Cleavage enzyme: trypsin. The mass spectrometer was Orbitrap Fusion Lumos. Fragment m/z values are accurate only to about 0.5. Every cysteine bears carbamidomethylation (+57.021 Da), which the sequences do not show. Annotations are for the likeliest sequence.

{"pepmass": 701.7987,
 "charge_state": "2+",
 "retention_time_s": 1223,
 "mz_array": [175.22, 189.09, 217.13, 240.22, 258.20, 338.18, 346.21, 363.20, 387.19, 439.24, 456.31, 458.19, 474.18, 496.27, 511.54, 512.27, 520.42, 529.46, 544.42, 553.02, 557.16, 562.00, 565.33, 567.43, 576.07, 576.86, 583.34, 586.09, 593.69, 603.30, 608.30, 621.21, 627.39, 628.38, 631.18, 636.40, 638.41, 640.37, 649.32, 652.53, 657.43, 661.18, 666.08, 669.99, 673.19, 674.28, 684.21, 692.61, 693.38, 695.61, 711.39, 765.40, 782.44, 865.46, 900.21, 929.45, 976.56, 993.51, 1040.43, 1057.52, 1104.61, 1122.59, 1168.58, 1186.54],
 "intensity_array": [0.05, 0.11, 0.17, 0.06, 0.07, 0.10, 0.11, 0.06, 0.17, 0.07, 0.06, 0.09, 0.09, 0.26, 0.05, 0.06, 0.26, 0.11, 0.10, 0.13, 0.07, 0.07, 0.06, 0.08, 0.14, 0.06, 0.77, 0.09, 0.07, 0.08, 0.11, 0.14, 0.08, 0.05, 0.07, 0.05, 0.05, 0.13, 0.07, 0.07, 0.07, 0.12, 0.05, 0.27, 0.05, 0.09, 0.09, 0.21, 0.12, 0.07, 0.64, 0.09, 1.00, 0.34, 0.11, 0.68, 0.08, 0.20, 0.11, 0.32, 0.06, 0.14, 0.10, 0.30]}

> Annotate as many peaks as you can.
175.22 y1 | 338.18 y2 | 439.24 y3 | 496.27 y4 | 583.34 y5 | 711.39 y6 | 782.44 y7 | 929.45 y8 | 1057.52 y9 | 529.46 y9++ | 1186.54 y10 | 217.13 b2 | 346.21 b3 | 474.18 b4 | 621.21 b5 | 565.33 y5-H2O | 765.40 y7-NH3 | 1040.43 y9-NH3 | 520.42 y9-H2O++ | 1168.58 y10-H2O | 649.32 y11-H2O++ | 603.30 b5-H2O | 674.28 b6-H2O | 189.09 a2

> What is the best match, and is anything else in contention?
SEEQM(+15.99)AQSGTYR 0.99

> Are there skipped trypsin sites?
Zero missed sites.